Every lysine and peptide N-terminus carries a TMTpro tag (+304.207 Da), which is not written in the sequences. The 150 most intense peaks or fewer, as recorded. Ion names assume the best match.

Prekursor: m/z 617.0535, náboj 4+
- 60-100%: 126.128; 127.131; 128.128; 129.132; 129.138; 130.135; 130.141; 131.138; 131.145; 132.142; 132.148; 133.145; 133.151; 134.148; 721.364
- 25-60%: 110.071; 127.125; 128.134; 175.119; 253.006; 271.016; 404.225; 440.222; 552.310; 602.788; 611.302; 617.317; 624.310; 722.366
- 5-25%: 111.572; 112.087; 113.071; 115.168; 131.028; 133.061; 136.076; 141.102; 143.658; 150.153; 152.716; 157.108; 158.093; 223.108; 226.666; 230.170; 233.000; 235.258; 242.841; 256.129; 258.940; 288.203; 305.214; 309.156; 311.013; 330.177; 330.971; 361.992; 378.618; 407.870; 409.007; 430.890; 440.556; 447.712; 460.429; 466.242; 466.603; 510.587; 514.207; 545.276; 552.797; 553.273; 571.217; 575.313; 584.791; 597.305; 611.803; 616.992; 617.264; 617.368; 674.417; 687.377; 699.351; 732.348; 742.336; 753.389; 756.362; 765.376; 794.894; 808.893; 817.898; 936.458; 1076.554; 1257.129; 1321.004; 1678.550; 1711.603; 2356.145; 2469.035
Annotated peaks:
y1 +R	175.119
y3 +YQ	466.242
y4 +S	553.273
y5 +A	624.310
y6 +P	721.364
y8 +SQ	936.458
b7++	611.302
b7+++	407.870
b8+++ +P	440.222
b10++ +PN	765.376
b10+++	510.587
b11++ +S	808.893
y1-H2O	157.108
y1-NH3	158.093
b6-H2O++	545.276
b7-NH3++	602.788
b9-H2O++	699.351
int(PAS)	256.129
int(NPP)	309.156
imm R-NH3	112.087
imm Y	136.076
tag ion	305.214
tag reporter	126.128
tag reporter	127.125
tag reporter	127.131
tag reporter	128.128
tag reporter	128.134
tag reporter	129.132
tag reporter	129.138
tag reporter	130.135
tag reporter	130.141
tag reporter	131.138
tag reporter	131.145
tag reporter	132.142
tag reporter	132.148
tag reporter	133.145
tag reporter	133.151
tag reporter	134.148
b8+++ isotope	440.556
b7++ isotope	611.803
y6 isotope	722.366
Candidate: ERERECNPPNSQPASYQR (99%)
Chemical formula: C95[13C]7H162N32[15N]2O35S; Explained intensity: 71%; Source protein: Peptidyl-prolyl cis-trans isomerase G (PPIG, Q13427); Residues: 305-322; Species: Homo sapiens; Observed mass: 2464.185 Da; Stretches of unproven order: E1-N7, P9-N10, Y16-Q17

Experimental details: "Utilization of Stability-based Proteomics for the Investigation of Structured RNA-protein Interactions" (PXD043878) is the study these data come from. This one is from Homo sapiens. Sample details: strain: LNCaP; material: nuclear lysate. Protease used: trypsin. Fragmentation: HCD; instrument: Orbitrap Exploris 480.